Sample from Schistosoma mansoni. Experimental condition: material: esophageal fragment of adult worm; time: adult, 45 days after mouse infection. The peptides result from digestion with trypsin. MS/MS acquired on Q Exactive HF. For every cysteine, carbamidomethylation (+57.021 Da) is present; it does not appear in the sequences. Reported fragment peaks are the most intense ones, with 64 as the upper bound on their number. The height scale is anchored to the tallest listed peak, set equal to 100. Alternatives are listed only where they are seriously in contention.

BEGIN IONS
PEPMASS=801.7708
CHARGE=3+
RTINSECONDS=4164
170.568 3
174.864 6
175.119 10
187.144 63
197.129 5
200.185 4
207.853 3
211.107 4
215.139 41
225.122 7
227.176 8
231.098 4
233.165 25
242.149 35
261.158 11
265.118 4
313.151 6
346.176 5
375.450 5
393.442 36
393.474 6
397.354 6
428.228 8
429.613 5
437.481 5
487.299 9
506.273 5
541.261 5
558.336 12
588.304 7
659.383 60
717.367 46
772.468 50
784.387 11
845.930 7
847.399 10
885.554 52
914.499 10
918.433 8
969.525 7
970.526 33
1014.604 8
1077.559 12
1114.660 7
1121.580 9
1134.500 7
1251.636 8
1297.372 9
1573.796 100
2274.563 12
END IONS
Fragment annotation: 175.119 y1, 187.144 a2, 197.129 b2-18, 215.139 b2, 313.151 internal PNT, 487.299 y4, 558.336 y5, 588.304 b5-18, 659.383 y6, 772.468 y7, 885.554 y8, 1114.660 y10
Proposed peptide: TIIDYPNTVGTNTQLITALQAR (0.90)
Modified residues: none
Precursor error: +4.2 ppm
Bonds covered: 8 of 21
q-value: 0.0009
From protein: Dolichyl-diphosphooligosaccharide--protein glycosyltransferase 48 kDa subunit (G4V7R9)
Location: 206-227
Measured neutral mass: 2402.291 Da
Order not fixed by the main ion series: T1-I2, I3-N12, T13-Q14, L19-A21